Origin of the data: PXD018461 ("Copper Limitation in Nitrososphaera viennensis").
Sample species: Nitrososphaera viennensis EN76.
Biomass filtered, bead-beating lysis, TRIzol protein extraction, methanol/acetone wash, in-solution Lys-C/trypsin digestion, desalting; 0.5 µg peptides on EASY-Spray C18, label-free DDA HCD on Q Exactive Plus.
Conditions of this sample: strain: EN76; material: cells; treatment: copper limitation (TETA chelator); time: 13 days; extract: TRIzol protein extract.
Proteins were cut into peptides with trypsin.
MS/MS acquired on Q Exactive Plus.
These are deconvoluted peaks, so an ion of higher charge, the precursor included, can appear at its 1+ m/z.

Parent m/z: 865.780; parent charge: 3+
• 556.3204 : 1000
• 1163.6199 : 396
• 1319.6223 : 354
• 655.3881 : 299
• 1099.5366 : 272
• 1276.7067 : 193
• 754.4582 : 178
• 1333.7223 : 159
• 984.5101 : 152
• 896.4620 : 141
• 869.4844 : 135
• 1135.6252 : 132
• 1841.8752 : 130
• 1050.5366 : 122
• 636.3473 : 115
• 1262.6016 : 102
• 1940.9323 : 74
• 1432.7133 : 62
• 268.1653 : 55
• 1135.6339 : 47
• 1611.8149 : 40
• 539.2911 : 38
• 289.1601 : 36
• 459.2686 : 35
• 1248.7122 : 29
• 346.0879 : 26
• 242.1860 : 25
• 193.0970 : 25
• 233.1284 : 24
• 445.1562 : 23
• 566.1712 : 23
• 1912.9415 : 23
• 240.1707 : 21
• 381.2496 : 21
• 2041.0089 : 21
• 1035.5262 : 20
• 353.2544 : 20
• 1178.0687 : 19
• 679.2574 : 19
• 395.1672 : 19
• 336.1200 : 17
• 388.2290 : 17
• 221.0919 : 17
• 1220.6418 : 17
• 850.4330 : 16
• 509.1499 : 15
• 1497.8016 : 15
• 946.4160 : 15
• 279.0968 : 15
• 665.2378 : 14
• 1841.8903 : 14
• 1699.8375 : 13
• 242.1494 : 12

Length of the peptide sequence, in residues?
Residues: 24.

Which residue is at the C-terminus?
Arginine [R].

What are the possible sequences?
LKAGEHPYPGIIGYDDDVVPAVNR
Posterior probability: 0.99

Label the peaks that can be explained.
289.1601: y2; 388.2290: y3; 459.2686: y4; 556.3204: y5; 655.3881: y6; 754.4582: y7; 869.4844: y8; 984.5101: y9; 1099.5366: y10; 1262.6016: y11; 1319.6223: y12; 1432.7133: y13; 850.4330: y16^2; 242.1860: b2; 636.3473: b6; 896.4620: b8; 1050.5366: b10; 1163.6199: b11; 1276.7067: b12; 1333.7223: b13; 1611.8149: b15; 1841.8752: b17; 1940.9323: b18; 539.2911: y5-NH3; 1135.6252: a11; 1248.7122: a12; 1912.9415: a18; 193.0970: GY-CO internal; 221.0919: GY internal; 268.1653: PGI internal; 279.0968: YD internal; 336.1200: GYD internal; 346.0879: DDD internal; 381.2496: PGII internal; 395.1672: AGEH internal; 445.1562: DDDV internal; 509.1499: YDDD internal

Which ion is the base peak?
Ion y5 is the peak at m/z 556.3204: the last 5 residues (PAVNR), charge 1+.

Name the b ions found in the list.
b2, b6, b8, b10, b11, b12, b13, b15, b17 and b18.

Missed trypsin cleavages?
1: after K2.